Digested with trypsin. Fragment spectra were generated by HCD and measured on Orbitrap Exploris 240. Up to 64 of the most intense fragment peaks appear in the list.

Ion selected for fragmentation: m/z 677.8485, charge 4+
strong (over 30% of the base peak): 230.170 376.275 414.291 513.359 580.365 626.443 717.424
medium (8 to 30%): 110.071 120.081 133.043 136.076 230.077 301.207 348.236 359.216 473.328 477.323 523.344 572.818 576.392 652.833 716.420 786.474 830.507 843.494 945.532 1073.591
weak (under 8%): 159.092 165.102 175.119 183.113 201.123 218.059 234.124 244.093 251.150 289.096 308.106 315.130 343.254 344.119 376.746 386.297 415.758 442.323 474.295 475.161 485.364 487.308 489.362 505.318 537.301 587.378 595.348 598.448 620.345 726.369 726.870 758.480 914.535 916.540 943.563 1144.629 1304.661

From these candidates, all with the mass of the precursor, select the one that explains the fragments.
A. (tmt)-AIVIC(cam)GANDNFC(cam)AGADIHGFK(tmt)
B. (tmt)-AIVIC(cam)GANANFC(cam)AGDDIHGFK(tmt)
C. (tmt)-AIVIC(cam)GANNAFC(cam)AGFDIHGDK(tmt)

The answer is A.

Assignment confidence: confident
Annotated peaks: 110.071 (imm(H)), 120.081 (imm(F)), 133.043 (imm(C(cam))), 218.059 (int(C(cam)G)), 230.077 (int(ND)), 230.170 (intact tag), 244.093 (int(GAD)), 251.150 (int(IH)), 289.096 (int(C(cam)GA)), 301.207 (b1), 308.106 (int(FC(cam))), 315.130 (int(AGAD)), 344.119 (int(NDN)), 359.216 (y4 2+), 376.275 (y1), 386.297 (a2), 414.291 (b2), 415.758 (y5 2+), 485.364 (a3), 513.359 (b3), 523.344 (y2), 537.301 (y8 2+), 572.818 (y9 2+), 580.365 (y3), 598.448 (a4), 626.443 (b4), 652.833 (y10 2+), 717.424 (y4), 726.369 (y11 2+), 726.870 (y11 2+ 13C), 758.480 (a5), 786.474 (b5), 830.507 (y5), 843.494 (b6), 914.535 (b7), 945.532 (y6), 1073.591 (y8), 1144.629 (y9), 1304.661 (y10)